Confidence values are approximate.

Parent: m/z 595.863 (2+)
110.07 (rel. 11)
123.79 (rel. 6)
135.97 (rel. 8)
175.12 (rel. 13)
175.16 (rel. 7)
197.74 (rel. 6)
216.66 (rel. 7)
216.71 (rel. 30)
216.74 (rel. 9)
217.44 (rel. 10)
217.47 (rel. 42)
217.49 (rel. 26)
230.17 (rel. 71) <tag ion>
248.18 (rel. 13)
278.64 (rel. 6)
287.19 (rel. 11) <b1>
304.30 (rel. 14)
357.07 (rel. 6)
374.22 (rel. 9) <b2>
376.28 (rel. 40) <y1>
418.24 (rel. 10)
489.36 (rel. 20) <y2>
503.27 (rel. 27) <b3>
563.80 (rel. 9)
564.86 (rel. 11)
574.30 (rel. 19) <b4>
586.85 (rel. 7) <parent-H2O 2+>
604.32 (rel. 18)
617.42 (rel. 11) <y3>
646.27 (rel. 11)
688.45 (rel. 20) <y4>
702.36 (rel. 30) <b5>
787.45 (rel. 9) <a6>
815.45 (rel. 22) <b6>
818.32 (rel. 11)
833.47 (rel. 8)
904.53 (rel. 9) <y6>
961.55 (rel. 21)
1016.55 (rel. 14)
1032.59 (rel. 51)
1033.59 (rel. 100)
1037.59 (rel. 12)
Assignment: [TMT6plex]-GSEAQLK[TMT6plex]
Assignment confidence: 0.99
PTMs: a TMT 6/10/11-plex tag on the N-terminus and a TMT 6/10/11-plex tag on K7
Elemental formula: C46[13C]8H93N11[15N]2O16
Theoretical neutral mass: 1189.7072 Da
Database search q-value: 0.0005
Order not fixed by the main ion series: none

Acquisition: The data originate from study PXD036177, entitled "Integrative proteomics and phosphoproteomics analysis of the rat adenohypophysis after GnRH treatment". Source organism: Rattus norvegicus. The sample: material: adenohypophysis; multiplexed conditions: negative control and GnRH (gonadorelin) treated. The sample was digested using trypsin. Tandem mass spectra were obtained on Q Exactive HF by means of HCD fragmentation.